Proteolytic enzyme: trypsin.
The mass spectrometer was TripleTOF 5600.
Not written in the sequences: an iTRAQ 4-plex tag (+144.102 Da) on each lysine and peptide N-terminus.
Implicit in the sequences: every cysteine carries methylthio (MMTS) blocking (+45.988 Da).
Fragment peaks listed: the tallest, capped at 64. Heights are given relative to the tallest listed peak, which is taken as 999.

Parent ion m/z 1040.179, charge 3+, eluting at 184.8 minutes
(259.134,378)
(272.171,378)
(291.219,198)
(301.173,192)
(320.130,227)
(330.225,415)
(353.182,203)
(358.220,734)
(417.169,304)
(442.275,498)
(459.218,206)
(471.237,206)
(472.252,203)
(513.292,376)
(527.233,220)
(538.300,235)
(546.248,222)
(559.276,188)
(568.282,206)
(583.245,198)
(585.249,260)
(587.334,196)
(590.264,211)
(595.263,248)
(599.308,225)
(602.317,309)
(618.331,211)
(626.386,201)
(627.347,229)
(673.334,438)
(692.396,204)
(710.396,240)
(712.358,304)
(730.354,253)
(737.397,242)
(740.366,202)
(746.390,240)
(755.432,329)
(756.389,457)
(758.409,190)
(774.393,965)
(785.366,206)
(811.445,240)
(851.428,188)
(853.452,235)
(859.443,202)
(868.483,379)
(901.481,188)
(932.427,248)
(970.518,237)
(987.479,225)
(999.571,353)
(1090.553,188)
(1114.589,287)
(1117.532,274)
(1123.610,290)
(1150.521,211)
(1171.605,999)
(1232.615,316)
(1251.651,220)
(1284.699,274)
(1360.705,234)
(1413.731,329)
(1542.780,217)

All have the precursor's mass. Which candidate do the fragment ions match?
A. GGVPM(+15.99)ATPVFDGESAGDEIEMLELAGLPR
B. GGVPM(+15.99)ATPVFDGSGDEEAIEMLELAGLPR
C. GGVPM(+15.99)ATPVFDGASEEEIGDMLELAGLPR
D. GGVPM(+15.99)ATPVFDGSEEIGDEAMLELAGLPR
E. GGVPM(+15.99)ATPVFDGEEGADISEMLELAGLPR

C, GGVPM(+15.99)ATPVFDGASEEEIGDMLELAGLPR.

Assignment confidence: confident
Fragment annotation:
272.171  y_2
330.225  a_3
358.220  b_3
442.275  y_4
602.317  b_5
626.386  y_6
673.334  b_6
710.396  b_7-CH4SO
755.432  y_7
756.389  b_7-H2O
774.393  b_7
853.452  b_8-H2O
970.518  b_9
999.571  y_9
1114.589  y_10
1171.605  y_11
1232.615  b_11
1284.699  y_12
1413.731  y_13
1542.780  y_14